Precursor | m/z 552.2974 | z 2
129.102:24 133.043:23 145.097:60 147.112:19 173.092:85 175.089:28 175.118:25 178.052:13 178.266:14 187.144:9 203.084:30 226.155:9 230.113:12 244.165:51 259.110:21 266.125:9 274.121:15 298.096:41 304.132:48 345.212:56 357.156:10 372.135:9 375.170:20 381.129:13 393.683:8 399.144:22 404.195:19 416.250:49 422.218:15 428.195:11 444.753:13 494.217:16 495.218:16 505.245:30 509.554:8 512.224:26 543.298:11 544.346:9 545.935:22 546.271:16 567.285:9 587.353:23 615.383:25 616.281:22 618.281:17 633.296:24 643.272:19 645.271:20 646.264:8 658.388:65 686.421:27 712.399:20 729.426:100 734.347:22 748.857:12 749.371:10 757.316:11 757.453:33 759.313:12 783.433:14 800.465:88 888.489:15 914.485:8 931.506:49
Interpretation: TAMAAAK(carb)APTK
Confidence: 85%
Lower-ranked matches: something else (15%)
Modified residues: carbamylation on K7 | Elemental formula: C46H82N14O15S | Monoisotopic mass: 1102.5805 Da | Precursor error: -0.2 ppm | Matched intensity: 52% | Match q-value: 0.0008 | Precursor neutral mass: 1102.580 Da
Peak annotations:
* 129.102 = y1-H2O
* 145.097 = a2
* 147.112 = y1
* 173.092 = b2
* 175.089 = internal AM-CO
* 203.084 = internal AM
* 274.121 = internal AMA
* 304.132 = b3
* 345.212 = y3
* 357.156 = b4-H2O
* 375.170 = b4
* 416.250 = y4
* 428.195 = b5-H2O
* 543.298 = precursor-H2O 2+
* 587.353 = y5
* 658.388 = y6
* 712.399 = y7-NH3
* 729.426 = y7
* 783.433 = y8-NH3
* 800.465 = y8
* 914.485 = y9-NH3
* 931.506 = y9

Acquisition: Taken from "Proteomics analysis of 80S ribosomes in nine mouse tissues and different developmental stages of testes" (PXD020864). The biological source of the sample is Mus musculus. Sample details: material: liver; time: adult; extract: 80S ribosome (monosome) proteins. The enzyme used for digestion was trypsin. Peptides were fragmented with HCD and the spectra were recorded on Orbitrap Fusion Lumos.